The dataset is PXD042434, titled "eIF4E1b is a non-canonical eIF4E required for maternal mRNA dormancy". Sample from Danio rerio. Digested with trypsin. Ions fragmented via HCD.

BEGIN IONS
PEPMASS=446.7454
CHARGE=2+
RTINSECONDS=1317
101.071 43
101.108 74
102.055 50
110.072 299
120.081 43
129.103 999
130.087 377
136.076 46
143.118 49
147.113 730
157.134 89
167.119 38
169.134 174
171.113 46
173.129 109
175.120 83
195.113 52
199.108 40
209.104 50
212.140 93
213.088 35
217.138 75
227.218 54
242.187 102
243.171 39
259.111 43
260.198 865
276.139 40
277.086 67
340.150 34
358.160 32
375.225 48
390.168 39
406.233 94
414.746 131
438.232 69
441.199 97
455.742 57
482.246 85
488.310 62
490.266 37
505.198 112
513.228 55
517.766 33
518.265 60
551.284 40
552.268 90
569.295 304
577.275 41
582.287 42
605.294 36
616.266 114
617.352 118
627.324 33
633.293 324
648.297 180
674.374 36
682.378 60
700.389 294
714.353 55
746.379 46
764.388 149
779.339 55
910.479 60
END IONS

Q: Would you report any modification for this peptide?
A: Reportable modification: yes; oxidation on M2.

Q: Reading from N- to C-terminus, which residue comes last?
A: Lysine (K)

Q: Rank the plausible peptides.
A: KM(ox)ELDLK
Match probability: 99%

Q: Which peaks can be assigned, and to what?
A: y1 at 147.113; y2 at 260.198; y3 at 375.225; y4 at 488.310; y5 at 617.352; y6 at 764.388; b2 at 276.139; b4 at 518.265; b5 at 633.293; b6 at 746.379; y1-H2O at 129.103; y1-NH3 at 130.087; y2-H2O at 242.187; y2-NH3 at 243.171; y6-CH4SO at 700.389; b2-CH4SO at 212.140; b2-NH3 at 259.111; b5-CH4SO at 569.295; b5-NH3 at 616.266; b6-CH4SO at 682.378; a1 at 101.108; a5 at 605.294; precursor-CH4SO(2+) at 414.746; precursor-NH3(2+) at 438.232; int. ELD-H2O at 340.150; int. ELD at 358.160; int. M(ox)EL at 390.168; int. M(ox)ELD at 505.198; imm(E) at 102.055

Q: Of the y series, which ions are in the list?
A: y1, y2, y3, y4, y5 and y6.